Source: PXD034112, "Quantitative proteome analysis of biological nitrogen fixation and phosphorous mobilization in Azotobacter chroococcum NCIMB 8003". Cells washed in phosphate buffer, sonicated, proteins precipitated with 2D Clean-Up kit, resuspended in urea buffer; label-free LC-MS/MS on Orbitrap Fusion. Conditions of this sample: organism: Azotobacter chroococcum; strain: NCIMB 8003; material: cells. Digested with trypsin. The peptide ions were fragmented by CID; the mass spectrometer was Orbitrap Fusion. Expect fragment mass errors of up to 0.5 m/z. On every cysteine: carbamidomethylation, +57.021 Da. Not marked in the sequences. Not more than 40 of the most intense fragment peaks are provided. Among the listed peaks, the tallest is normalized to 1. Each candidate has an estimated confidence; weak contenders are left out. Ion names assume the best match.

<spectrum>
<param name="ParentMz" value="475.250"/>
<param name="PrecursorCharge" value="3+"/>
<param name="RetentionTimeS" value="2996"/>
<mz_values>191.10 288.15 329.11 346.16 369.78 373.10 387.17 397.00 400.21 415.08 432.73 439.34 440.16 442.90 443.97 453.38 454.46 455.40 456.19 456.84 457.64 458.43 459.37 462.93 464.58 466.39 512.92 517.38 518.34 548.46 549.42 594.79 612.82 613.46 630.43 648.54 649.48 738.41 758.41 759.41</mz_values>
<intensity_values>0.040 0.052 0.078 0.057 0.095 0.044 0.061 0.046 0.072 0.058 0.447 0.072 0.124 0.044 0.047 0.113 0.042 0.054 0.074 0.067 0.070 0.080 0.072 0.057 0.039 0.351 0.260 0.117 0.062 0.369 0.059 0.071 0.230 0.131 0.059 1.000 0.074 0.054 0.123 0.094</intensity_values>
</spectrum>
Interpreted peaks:
| m/z | ion |
|---|---|
| 329.11 | b4 |
| 373.10 | y4-NH3 |
| 400.21 | b5 |
| 432.73 | y13³⁺ |
| 440.16 | b10-H2O²⁺ |
| 512.92 | y10²⁺ |
| 548.46 | y11²⁺ |
| 612.82 | y12²⁺ |
| 648.54 | y13²⁺ |
Top hit: GAAEAIEAIAHGDAK
Confidence: probable, 90%
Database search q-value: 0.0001; Measured neutral mass: 1422.728 Da; Order not fixed by the main ion series: G1-A2, I6-K15